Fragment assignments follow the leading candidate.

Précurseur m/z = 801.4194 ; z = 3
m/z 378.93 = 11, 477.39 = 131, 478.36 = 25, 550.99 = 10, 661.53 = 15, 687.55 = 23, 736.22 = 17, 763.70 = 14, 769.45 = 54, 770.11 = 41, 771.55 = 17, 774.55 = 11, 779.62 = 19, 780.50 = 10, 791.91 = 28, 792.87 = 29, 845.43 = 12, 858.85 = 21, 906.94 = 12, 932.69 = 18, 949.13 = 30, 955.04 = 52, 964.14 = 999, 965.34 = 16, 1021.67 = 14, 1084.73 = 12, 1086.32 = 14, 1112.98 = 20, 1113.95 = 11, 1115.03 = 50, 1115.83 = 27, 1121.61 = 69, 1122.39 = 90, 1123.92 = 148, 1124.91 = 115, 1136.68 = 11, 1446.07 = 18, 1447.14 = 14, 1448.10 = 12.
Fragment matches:
b2 477.39
b2 M+1 478.36
b14²⁺ 858.85
b20²⁺ 1115.03
Best candidate: (+304.21)-GDPSIASPVSSPC(+57.02)RPVSSAAR
Confidence in the match: strong, 90%
Other possibilities: none found
PTMs: a TMTpro tag on the N-terminus and carbamidomethylation on C13 | Chemical formula: C94[13C]7H169N29[15N]2O34S | Share of listed intensity explained: 10% | Cleavages seen: 3 of 20 | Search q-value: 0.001

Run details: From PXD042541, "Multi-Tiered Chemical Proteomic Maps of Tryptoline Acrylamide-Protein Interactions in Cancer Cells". Organism(s): Homo sapiens. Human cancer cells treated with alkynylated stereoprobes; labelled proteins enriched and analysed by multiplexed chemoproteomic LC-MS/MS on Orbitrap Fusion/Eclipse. Sample conditions: strain: Ramos; material: cells. Proteins were digested with trypsin. The method of fragmentation was CID. Low-resolution MS/MS; allow 0.5 m/z on fragment masses.